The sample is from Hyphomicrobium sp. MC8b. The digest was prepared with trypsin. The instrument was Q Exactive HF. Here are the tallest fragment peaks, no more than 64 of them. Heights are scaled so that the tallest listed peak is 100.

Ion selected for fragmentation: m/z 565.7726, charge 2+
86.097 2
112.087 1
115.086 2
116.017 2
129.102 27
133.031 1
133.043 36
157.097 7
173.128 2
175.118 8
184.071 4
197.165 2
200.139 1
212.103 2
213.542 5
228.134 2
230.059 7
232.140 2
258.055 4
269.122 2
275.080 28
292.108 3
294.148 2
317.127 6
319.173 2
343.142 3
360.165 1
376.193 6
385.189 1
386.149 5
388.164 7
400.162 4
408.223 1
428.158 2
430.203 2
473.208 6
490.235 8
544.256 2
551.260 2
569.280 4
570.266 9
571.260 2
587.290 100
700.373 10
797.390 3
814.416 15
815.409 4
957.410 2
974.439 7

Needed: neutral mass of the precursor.
It is 1129.531 Da, since (m/z − 1.00728) × 2 gives that value.

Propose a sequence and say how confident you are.
GVC[Carbamidomethyl]NLPNGSGR
Assignment confidence: 0.99
Runners-up: nothing close

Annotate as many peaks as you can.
[(86.097, "imm. L/I"), (112.087, "imm. R-NH3"), (129.102, "a2"), (133.043, "imm. C(cam)"), (157.097, "b2"), (175.118, "y1"), (200.139, "internal NL-CO"), (212.103, "internal PN"), (228.134, "internal NL"), (232.140, "y2"), (269.122, "internal PNG"), (275.080, "internal C[Carbamidomethyl]N"), (294.148, "y6++"), (317.127, "b3"), (319.173, "y3"), (376.193, "y4"), (388.164, "internal C[Carbamidomethyl]NL"), (473.208, "y5-NH3"), (490.235, "y5"), (544.256, "b5"), (569.280, "y6-H2O"), (570.266, "y6-NH3"), (587.290, "y6"), (700.373, "y7"), (797.390, "y8-NH3"), (814.416, "y8"), (957.410, "y9-NH3"), (974.439, "y9")]

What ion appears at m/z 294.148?
m/z 294.148 corresponds to y6++, i.e. the last 6 residues (PNGSGR), charge 2+.

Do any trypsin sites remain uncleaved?
There are none.

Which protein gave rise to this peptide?
Large ribosomal subunit protein uL1 (rplA, A0A1I7ND19, Hyphomicrobium facile), residues 75 to 85; the same sequence is also encoded elsewhere (other genes: 1).

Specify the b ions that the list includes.
b2, b3 and b5.